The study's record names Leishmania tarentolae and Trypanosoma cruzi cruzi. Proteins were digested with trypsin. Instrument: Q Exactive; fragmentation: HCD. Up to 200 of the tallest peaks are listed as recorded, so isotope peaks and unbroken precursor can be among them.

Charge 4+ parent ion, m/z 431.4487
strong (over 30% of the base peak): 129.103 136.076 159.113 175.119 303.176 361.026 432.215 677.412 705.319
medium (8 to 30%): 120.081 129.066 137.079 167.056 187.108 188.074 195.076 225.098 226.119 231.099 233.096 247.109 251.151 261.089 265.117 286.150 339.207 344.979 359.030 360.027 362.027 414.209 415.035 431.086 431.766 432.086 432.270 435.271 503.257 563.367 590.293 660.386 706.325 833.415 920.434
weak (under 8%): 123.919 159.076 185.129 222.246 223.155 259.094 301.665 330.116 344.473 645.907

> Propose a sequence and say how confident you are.
MEEYLHSKDSAEQR, probability 99%

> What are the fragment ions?
136.076 imm Y
137.079 imm Y M+1
175.119 y(1)
233.096 a(2)
261.089 b(2)
286.150 y(2)-NH3
303.176 y(2)
414.209 y(3)-H2O
503.257 y(4)
590.293 y(5)
705.319 y(6)
706.325 y(6) M+1
833.415 y(7)
920.434 y(8)